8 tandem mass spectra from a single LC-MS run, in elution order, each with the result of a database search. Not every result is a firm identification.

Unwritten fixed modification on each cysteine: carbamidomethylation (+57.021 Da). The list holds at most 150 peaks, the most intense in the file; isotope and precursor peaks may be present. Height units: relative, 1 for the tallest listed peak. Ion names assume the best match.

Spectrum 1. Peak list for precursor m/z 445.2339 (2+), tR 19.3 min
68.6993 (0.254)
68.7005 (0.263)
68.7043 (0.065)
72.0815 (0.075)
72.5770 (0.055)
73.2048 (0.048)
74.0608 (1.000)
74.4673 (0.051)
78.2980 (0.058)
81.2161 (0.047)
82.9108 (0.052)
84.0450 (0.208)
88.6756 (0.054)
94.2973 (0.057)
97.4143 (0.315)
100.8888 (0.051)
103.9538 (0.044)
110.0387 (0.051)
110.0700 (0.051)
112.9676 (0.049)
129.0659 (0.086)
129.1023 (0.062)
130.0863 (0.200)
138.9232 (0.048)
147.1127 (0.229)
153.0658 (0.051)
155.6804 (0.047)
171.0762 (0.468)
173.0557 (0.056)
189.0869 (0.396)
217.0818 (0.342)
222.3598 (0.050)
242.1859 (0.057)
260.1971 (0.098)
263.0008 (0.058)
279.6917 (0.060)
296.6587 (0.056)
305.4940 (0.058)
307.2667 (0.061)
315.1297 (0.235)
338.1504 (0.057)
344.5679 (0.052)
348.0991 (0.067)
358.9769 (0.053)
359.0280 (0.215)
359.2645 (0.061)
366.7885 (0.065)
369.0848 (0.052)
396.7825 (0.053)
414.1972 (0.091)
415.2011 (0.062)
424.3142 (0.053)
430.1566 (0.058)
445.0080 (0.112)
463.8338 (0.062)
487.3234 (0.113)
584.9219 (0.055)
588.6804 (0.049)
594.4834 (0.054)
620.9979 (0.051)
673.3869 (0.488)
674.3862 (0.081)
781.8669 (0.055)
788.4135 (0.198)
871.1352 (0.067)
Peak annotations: 147.11 (y1), 260.20 (y2), 359.26 (y3), 487.32 (y4), 673.39 (y6), 788.41 (y7), 217.08 (b2), 129.10 (y1-H2O), 130.09 (y1-NH3), 242.19 (y2-H2O), 74.06 (a1), 189.09 (a2), 173.06 (internal-DG), 315.13 (internal-GEQ), 414.20 (internal-GEQV), 430.16 (internal-DGEQ), 72.08 (imm. V), 84.05 (imm. E-H2O), 674.39 (y6+i)
Candidate: TDGEQVLK (secure, 99%)

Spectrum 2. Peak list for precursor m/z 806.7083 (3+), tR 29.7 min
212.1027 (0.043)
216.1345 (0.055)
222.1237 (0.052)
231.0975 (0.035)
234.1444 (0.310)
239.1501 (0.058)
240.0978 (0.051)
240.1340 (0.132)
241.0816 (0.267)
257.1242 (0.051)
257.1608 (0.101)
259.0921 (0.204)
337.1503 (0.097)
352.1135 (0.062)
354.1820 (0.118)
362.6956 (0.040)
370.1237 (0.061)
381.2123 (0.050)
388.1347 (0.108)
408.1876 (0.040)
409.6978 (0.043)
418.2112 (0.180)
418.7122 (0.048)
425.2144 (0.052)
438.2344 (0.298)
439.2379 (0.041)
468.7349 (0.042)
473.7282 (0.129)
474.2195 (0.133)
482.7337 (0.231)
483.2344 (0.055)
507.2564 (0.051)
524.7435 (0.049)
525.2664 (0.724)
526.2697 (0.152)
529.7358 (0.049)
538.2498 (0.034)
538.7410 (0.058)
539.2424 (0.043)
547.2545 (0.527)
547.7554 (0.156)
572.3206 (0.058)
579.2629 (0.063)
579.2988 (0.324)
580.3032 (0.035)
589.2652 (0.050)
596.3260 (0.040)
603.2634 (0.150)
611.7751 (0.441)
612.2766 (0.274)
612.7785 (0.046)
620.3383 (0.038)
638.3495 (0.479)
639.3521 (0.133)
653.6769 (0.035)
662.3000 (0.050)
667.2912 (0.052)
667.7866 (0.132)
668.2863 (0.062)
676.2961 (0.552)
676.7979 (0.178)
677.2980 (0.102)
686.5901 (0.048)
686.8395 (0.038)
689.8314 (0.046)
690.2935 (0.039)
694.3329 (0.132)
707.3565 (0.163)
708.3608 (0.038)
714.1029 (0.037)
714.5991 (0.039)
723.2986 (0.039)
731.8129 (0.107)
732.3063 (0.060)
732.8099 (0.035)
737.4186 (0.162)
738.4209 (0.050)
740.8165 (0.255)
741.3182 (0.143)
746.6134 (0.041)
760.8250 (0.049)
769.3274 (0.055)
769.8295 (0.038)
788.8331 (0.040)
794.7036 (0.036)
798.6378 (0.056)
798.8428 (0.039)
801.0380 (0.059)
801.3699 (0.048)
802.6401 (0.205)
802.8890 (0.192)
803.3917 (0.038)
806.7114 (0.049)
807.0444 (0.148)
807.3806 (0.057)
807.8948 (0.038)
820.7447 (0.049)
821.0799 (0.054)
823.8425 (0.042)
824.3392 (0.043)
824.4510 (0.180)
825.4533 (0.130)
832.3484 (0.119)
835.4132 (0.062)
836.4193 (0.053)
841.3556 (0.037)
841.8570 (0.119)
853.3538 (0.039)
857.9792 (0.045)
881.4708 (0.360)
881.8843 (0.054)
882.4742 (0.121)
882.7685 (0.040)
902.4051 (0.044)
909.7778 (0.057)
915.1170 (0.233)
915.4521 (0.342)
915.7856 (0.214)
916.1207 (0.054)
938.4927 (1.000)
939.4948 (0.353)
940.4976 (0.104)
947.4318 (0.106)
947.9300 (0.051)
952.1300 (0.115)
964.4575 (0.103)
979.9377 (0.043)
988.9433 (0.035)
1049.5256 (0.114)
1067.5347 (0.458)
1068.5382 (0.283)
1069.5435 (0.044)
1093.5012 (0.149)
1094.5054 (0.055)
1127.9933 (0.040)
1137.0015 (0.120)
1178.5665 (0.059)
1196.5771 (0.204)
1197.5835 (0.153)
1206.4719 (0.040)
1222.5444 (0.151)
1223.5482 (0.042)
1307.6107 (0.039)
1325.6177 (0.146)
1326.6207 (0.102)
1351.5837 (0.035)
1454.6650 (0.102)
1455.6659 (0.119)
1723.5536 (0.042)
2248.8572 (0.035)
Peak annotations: 234.14 (y2), 381.21 (y3), 438.23 (y4), 525.27 (y5), 638.35 (y6), 737.42 (y7), 824.45 (y8), 881.47 (y9), 938.49 (y10), 1067.53 (y11), 1196.58 (y12), 1325.62 (y13), 1454.67 (y14), 988.94 (y18^2), 257.16 (b2), 579.30 (b5), 707.36 (b6), 354.18 (b6^2), 835.41 (b7), 418.21 (b7^2), 964.46 (b8), 482.73 (b8^2), 1093.50 (b9), 547.25 (b9^2), 1222.54 (b10), 611.78 (b10^2), 1351.58 (b11), 676.30 (b11^2), 740.82 (b12^2), 769.33 (b13^2), 841.36 (b15^2), 947.43 (b17^2), 216.13 (y2-H2O), 507.26 (y5-H2O), 620.34 (y6-H2O), 1049.53 (y11-H2O), 1178.57 (y12-H2O), 1307.61 (y13-H2O), 979.94 (y18-H2O^2), 1137.00 (y21-NH3^2), 239.15 (b2-H2O), 240.13 (b2-NH3), 425.21 (b4-NH3), 409.70 (b7-NH3^2), 473.73 (b8-H2O^2), 474.22 (b8-NH3^2), 538.25 (b9-H2O^2), 538.74 (b9-NH3^2), 603.26 (b10-NH3^2), 667.29 (b11-H2O^2), 667.79 (b11-NH3^2), 731.81 (b12-H2O^2), 788.83 (b14-H2O^2), 832.35 (b15-H2O^2), 881.88 (b16-H2O^2), 1127.99 (b21-NH3^2), 801.04 (precursor-NH3^3), 806.71 (precursor^3), 231.10 (internal-EE-CO), 241.08 (internal-EE-H2O), 257.12 (internal-QQ), 259.09 (internal-EE), 370.12 (internal-EEE-H2O), 388.13 (internal-EEE), 418.71 (b7^2+i), 439.24 (y4+i), 483.23 (b8^2+i), 526.27 (y5+i), 539.24 (b9-NH3^2+i), 547.76 (b9^2+i), 580.30 (b5+i), 612.28 (b10^2+i), 612.78 (b10^2+2i), 639.35 (y6+i), 668.29 (b11-NH3^2+i), 676.80 (b11^2+i), 677.30 (b11^2+2i), 708.36 (b6+i), 738.42 (y7+i), 741.32 (b12^2+i), 769.83 (b13^2+i), 801.37 (precursor-NH3^3+i), 825.45 (y8+i), 836.42 (b7+i), 882.47 (y9+i), 939.49 (y10+i), 940.50 (y10+2i), 947.93 (b17^2+i), 1068.54 (y11+i), 1069.54 (y11+2i), 1094.51 (b9+i), 1197.58 (y12+i), 1223.55 (b10+i), 1326.62 (y13+i), 1455.67 (y14+i)
Candidate: KQGQHQQEEEEEGGSVLSGFSK (secure, 99%)

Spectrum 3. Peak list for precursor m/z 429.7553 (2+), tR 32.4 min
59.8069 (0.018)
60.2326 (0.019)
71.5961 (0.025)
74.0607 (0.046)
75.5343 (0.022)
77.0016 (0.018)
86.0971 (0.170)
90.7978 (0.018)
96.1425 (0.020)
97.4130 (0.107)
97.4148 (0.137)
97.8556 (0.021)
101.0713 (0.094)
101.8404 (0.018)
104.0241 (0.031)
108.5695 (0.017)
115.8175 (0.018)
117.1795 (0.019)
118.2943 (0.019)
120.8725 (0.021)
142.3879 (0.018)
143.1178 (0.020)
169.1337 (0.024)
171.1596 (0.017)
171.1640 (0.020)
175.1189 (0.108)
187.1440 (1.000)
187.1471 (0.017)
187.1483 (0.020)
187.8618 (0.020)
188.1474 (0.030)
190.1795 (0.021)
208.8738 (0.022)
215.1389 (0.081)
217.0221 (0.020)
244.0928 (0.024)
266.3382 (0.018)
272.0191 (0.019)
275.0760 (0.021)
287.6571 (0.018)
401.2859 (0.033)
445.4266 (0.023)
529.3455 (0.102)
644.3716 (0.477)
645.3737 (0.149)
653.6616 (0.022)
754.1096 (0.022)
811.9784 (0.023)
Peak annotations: 175.12 (y1), 401.29 (y3), 529.35 (y4), 644.37 (y5), 215.14 (b2), 74.06 (a1), 187.14 (a2), 244.09 (internal-DQ), 86.10 (imm. L/I), 101.07 (imm. Q), 645.37 (y5+i)
Candidate: TIDQLLR (probable, 85%)

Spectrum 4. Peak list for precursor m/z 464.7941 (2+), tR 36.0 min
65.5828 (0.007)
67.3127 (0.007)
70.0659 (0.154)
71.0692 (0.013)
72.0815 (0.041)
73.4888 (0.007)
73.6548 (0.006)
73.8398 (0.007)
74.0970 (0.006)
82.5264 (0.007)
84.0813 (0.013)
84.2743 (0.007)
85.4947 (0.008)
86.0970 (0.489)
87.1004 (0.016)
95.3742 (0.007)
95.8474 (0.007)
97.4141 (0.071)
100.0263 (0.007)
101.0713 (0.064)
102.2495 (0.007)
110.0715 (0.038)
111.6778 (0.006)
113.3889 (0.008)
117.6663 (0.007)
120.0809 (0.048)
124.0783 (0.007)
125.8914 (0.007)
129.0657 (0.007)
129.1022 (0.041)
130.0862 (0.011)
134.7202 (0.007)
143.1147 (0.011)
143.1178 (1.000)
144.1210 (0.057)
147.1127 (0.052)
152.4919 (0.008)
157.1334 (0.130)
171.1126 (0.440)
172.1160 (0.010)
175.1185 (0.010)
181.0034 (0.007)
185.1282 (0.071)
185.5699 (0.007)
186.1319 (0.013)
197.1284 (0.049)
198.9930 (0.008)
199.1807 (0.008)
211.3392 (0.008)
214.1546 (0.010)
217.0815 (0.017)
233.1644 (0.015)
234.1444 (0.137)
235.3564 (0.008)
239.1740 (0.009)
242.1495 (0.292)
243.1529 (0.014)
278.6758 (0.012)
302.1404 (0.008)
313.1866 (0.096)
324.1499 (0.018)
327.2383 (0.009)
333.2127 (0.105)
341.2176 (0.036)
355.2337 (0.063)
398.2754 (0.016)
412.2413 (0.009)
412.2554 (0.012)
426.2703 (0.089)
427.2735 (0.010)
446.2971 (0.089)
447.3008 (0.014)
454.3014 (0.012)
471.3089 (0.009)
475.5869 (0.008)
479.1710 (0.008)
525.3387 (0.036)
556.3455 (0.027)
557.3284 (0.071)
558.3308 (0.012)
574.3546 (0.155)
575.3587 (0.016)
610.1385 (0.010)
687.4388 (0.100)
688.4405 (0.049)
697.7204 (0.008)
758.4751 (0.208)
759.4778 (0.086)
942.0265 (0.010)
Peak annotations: 147.11 (y1), 234.14 (y2), 333.21 (y3), 446.30 (y4), 574.35 (y5), 687.44 (y6), 758.48 (y7), 171.11 (b2), 242.15 (b3), 355.23 (b4), 129.10 (y1-H2O), 130.09 (y1-NH3), 556.35 (y5-H2O), 557.33 (y5-NH3), 278.68 (y5-H2O^2), 143.12 (a2), 214.15 (a3), 327.24 (a4), 157.13 (internal-LA-CO), 185.13 (internal-LA), 313.19 (internal-ALQ), 341.22 (internal-QLV), 426.27 (internal-LALQ), 454.30 (internal-LQLV), 72.08 (imm. V), 84.08 (imm. K-NH3), 86.10 (imm. L/I), 101.07 (imm. Q), 87.10 (imm. L/I+i), 144.12 (a2+i), 172.12 (b2+i), 186.13 (internal-LA+i), 243.15 (b3+i), 427.27 (internal-LALQ+i), 447.30 (y4+i), 558.33 (y5-NH3+i), 575.36 (y5+i), 688.44 (y6+i), 759.48 (y7+i)
Candidate: GLALQLVSK (secure, 99%)

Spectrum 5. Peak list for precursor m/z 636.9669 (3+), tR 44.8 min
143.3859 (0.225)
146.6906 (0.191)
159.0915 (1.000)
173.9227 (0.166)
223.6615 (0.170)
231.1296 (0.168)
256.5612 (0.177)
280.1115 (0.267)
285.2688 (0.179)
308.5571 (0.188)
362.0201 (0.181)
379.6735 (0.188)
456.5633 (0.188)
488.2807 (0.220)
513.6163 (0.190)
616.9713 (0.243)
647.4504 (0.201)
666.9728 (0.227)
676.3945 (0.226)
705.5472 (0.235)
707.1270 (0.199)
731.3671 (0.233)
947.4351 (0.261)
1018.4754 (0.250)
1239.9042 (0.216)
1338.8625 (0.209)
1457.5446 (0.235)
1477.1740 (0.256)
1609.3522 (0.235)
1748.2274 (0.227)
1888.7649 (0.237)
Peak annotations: 488.28 (y4), 731.37 (y6), 947.44 (y8), 1018.48 (y9), 280.11 (a2), 159.09 (imm. W)
Candidate: CFVGGLAWATDDQALER (probable, 90%)

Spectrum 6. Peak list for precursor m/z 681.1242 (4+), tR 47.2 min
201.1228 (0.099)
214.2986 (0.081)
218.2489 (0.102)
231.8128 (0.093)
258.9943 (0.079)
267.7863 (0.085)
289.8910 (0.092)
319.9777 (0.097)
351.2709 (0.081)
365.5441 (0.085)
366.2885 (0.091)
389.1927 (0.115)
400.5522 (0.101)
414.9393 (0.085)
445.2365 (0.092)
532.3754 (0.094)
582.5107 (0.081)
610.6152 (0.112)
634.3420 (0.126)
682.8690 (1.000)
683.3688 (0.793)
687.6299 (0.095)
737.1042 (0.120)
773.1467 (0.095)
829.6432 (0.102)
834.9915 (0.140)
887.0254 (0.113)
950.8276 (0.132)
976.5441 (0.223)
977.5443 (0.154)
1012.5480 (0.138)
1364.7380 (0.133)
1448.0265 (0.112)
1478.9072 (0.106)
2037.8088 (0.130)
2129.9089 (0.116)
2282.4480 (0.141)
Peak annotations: 976.54 (y9), 634.34 (y12^2), 1364.74 (y13), 682.87 (y13^2), 201.12 (b2), 1012.55 (b10), 389.19 (internal-PPGH), 683.37 (y13^2+i), 977.54 (y9+i)
Candidate: ISADLKPGMVFVVPPGHPFVTIASNK (uncertain, 60%)

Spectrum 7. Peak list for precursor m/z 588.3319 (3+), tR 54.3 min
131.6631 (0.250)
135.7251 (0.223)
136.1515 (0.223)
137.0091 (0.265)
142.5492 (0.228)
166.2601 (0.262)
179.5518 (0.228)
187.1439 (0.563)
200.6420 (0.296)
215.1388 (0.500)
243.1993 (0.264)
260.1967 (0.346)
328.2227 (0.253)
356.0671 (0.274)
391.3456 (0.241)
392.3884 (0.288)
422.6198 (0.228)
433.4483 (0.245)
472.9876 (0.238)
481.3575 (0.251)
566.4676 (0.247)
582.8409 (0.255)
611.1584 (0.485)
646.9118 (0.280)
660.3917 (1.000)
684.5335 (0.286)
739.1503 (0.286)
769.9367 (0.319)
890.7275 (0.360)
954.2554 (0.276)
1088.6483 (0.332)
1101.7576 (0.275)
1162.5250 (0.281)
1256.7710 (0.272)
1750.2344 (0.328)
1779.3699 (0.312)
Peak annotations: 260.20 (y2), 660.39 (y6), 215.14 (b2), 328.22 (b3), 187.14 (a2)
Candidate: TLLVTEFGEITAIDIK (probable, 90%)

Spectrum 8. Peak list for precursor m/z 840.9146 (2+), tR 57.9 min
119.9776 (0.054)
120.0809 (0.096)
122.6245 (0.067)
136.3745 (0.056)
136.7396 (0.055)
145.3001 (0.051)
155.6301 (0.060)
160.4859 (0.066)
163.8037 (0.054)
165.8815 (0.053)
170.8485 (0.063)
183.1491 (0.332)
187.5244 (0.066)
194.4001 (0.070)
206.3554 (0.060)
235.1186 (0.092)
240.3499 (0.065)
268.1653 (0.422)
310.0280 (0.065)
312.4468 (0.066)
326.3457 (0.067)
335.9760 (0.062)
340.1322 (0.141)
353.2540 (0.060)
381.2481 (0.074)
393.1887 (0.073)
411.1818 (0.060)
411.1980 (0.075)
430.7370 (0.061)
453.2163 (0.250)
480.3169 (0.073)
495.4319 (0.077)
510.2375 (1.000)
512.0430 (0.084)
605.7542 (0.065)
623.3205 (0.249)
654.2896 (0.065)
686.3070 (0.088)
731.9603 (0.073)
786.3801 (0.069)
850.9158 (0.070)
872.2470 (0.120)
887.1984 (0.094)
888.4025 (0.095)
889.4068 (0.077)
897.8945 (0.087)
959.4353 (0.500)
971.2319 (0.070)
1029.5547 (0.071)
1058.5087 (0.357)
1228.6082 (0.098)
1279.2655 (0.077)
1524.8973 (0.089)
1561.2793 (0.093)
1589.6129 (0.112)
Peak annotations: 1058.51 (y9), 510.24 (b5), 623.32 (b6), 786.38 (b7)
Candidate: GVTHDLYSSKM[+15.9949]LGEK (uncertain, 60%)

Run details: Organism: Glycine max. Conditions of this sample: material: seed (soy ingredient); extract: Tris-HCl urea DTT PVPP buffer, tryptic digest. Protease: trypsin. Acquired on Q Exactive with HCD.